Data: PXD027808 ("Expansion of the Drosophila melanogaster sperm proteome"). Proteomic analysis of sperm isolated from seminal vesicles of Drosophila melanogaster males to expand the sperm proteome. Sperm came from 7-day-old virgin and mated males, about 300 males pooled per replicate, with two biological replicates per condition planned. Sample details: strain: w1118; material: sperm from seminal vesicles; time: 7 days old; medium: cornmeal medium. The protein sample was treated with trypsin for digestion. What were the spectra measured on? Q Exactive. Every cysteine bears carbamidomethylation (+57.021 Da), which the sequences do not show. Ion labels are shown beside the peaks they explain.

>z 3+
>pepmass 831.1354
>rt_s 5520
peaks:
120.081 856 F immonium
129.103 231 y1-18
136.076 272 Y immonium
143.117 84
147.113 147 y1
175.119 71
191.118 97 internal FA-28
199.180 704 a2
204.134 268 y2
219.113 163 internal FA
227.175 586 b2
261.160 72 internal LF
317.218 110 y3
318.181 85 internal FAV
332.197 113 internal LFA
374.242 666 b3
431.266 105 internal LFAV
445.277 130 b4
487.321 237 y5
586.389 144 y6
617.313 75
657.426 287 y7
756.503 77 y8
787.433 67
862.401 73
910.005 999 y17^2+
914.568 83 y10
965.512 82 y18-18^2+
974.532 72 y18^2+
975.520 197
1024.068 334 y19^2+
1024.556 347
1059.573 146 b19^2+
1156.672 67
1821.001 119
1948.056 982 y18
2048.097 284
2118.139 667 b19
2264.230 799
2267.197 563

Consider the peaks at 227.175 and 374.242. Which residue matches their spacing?
The separation is 147.067, consistent with phenylalanine (F) at residue mass 147.068.

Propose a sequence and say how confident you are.
LLFAVEPERVPYYSAVAVIGLGK
Probability: 99%

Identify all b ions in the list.
b2, b3, b4 and b19.

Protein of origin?
Cytosol aminopeptidase (S-Lap2, Q9VSM7), residues 104 to 126.